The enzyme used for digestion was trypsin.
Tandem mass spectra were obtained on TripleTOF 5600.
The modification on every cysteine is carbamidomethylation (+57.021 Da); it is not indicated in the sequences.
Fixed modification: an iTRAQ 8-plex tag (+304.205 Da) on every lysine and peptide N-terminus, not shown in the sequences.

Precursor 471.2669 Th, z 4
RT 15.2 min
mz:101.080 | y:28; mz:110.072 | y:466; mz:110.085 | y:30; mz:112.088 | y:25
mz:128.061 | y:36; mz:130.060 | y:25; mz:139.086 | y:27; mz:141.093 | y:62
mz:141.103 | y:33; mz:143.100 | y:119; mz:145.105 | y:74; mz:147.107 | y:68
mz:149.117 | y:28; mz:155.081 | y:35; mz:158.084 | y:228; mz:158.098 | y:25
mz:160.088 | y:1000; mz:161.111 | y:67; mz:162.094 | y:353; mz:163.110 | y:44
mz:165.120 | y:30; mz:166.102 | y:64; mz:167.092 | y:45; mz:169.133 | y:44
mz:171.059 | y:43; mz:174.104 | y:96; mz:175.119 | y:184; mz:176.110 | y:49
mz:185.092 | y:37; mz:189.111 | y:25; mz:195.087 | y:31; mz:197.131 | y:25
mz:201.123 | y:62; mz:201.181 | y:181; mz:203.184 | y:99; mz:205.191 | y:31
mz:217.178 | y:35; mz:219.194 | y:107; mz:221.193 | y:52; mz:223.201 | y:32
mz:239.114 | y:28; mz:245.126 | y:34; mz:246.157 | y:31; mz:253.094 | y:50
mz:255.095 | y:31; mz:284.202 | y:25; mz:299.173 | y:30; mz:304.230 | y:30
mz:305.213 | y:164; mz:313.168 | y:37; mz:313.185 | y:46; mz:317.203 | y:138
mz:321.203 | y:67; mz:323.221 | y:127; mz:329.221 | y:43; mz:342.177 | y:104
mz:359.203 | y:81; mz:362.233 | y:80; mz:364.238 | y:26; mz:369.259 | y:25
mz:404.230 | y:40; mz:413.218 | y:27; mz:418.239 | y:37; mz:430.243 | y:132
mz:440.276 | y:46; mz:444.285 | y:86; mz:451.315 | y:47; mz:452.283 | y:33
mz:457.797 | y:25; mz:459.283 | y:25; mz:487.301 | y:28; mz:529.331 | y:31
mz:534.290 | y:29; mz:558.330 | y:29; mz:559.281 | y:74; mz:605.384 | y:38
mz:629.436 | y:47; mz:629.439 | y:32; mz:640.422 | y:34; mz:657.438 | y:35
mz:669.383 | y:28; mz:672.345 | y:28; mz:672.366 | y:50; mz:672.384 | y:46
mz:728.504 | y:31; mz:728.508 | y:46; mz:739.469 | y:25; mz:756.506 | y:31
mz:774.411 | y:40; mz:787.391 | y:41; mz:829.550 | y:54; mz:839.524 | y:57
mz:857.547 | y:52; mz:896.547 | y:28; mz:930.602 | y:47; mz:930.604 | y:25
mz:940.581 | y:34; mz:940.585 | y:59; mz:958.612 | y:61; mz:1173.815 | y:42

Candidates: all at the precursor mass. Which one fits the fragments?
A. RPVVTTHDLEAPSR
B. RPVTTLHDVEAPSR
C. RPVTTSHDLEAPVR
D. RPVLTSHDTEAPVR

A = RPVVTTHDLEAPSR. Matched b and y fragment ions: 12 for A, 6 for B, 3 for C and 7 for D.

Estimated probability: 99%
Fragment matches: y1 at 175.119, y3 at 359.203, y4 at 430.243, y5 at 559.281, y6 at 672.366, y7 at 787.391, b3 at 657.438, b3++ at 329.221, b4 at 756.506, b5 at 857.547, b6 at 958.612, b8+++ at 404.230, y2-NH3 at 245.126, y3-NH3 at 342.177, y4-NH3 at 413.218, b4-NH3 at 739.469, b5-H2O at 839.524, b6-H2O at 940.585, a3 at 629.439, a4 at 728.508, a5 at 829.550, a6 at 930.604, imm H at 110.072, imm R-NH3 at 112.088, cleaved tag at 305.213